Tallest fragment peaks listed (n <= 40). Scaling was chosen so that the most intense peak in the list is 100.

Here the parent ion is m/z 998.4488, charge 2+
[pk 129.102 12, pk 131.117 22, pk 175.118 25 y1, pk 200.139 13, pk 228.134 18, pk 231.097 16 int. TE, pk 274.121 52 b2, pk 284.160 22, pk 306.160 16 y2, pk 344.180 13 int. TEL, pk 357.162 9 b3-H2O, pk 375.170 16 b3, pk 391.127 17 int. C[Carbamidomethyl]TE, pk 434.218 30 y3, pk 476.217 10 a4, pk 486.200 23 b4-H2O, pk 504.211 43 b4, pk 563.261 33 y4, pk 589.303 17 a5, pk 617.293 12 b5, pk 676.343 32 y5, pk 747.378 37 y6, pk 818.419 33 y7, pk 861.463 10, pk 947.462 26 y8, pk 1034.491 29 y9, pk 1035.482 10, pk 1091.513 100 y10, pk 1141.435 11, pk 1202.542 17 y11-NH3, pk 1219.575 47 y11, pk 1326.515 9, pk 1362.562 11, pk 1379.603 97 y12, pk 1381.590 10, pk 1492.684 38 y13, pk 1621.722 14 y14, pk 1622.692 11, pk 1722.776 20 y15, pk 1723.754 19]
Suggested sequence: LC[Carbamidomethyl]TELC[Carbamidomethyl]QGSEAALEQMR
Confidence: 0.99
Close rivals: none
Chemical formula: C79H134N24O30S3 | Monoisotopic mass: 1994.8860 Da | Mass error: -1.5 ppm | Cleavages seen: 15 of 16 | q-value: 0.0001 | Protein: AP-1 complex subunit gamma (AXG93_684s1310, A0A176W8X5) | Position in protein: 332-348 | Protein's organism: Marchantia polymorpha

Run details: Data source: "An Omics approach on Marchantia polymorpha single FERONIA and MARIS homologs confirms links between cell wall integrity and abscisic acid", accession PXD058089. Sample origin: Marchantia polymorpha. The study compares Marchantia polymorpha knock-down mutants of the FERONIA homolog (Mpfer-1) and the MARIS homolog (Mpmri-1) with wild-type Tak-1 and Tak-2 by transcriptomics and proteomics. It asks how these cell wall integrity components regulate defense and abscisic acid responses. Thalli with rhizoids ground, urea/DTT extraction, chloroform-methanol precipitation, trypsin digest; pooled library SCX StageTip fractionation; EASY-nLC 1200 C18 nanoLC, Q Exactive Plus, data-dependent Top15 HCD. Experimental condition: run type: fraction series; material: thallus with rhizoids; pooled conditions: Tak-1, Tak-2, Mpfer-1, Mpmri-1; extract: strong cation exchange fractionation; fraction: SCX fraction 5. The digest was prepared with trypsin. The instrument in this experiment was Q Exactive Plus; ions were fragmented by HCD.